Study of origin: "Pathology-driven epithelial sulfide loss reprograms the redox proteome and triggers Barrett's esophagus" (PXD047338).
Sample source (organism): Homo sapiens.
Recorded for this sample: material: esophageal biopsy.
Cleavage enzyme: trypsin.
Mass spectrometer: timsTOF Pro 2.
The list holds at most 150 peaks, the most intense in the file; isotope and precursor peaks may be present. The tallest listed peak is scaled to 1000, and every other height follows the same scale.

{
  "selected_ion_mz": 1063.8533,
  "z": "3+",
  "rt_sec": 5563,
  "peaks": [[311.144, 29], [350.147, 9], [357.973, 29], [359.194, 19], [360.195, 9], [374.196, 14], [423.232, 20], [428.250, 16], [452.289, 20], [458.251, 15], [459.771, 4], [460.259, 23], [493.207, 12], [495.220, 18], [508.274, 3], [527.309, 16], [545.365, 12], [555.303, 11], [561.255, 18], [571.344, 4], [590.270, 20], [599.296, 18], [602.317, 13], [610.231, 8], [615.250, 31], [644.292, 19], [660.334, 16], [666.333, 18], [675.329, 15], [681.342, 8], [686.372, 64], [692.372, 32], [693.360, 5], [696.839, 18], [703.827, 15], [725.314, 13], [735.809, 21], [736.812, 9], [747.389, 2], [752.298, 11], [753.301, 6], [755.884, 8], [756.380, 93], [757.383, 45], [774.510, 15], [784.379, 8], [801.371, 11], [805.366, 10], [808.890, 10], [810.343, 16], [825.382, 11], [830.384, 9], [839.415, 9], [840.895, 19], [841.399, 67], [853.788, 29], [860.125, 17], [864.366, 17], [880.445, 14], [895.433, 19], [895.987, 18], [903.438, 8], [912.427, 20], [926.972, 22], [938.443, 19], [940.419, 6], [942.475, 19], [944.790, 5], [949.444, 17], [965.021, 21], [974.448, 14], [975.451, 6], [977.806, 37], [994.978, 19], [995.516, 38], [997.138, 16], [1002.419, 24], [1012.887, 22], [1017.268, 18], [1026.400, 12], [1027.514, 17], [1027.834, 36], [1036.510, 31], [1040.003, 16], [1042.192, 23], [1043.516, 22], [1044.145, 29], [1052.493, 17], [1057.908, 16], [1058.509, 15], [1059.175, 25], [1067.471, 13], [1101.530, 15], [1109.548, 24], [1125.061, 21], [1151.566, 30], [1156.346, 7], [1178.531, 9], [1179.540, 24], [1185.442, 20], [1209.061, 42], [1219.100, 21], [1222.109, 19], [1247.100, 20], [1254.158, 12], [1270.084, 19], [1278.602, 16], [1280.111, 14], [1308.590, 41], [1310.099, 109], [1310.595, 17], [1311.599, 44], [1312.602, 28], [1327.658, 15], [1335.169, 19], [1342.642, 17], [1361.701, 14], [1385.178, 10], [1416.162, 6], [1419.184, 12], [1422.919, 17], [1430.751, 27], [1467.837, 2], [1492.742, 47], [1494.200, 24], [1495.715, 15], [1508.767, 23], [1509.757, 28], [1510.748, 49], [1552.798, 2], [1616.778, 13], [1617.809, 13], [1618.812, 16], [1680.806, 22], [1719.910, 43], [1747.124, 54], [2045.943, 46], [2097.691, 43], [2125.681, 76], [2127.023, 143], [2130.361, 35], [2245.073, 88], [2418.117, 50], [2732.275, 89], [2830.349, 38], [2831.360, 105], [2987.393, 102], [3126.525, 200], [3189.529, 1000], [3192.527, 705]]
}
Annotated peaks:
- 359.194: b4
- 360.195: b4+i
- 458.251: b5
- 561.255: y9^2
- 571.344: b6
- 686.372: b7
- 696.839: b15-H2O^2
- 756.380: y6
- 757.383: y6+i
- 839.415: y7-CH4SO
- 840.895: y14^2
- 974.448: y8
- 975.451: y8+i
- 1036.510: y18-NH3^2
- 1101.530: b12
- 1178.531: y10
- 1209.061: y22^2
- 1310.099: y24^2
- 1310.595: y24^2+i
- 1416.162: y26^2
- 1494.200: y28^2
- 1509.757: b16
- 1510.748: b16+i
- 1616.778: y14-CH4SO
- 1680.806: y14
- 1719.910: b18
- 2245.073: y20
- 2732.275: y25
- 2831.360: y26
- 2987.393: y28
- 3189.529: prec
Candidate: TTGVVLDSGDGVTHAVPIYEGFAM[+15.9949]PHSIM[+15.9949]R, 0.90
Mods: oxidation on M24 and oxidation on M29; Chemical formula: C139H217N37O45S2; Calculated monoisotopic mass: 3188.5271 Da; Precursor mass error: +3.4 ppm; Cleavages seen: 14 of 29